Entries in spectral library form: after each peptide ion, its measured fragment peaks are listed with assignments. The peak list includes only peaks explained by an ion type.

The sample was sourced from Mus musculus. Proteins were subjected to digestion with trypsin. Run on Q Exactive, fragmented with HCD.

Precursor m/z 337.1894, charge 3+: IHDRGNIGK
(74.0607 5) <y1 2+>,
(84.0815 53) <imm. K-NH3>,
(86.0971 100) <imm. L/I>,
(110.0717 33) <imm. H>,
(129.1025 34) <y1-H2O>,
(130.0865 15) <y1-NH3>,
(147.1128 22) <y1>,
(186.1236 4) <y2-H2O>,
(204.1348 10) <y2>,
(223.1553 5) <a2>,
(251.1499 6) <b2>,
(299.4950 33) <y8 3+>,
(322.6950 4) <y6 2+>,
(347.1750 8) <b6 2+>,
(380.2103 11) <y7 2+>,
(448.7384 27) <y8 2+>
Assignment confidence: 99%

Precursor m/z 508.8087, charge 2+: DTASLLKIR
(84.0813 28) <imm. K-NH3>,
(86.0968 100) <imm. L/I>,
(175.1187 61) <y1>,
(357.1404 18) <b4-H2O>,
(375.1494 23) <b4>,
(416.2954 21) <y3>,
(529.3812 44) <y4>,
(642.4643 50) <y5>
Assignment confidence: 95%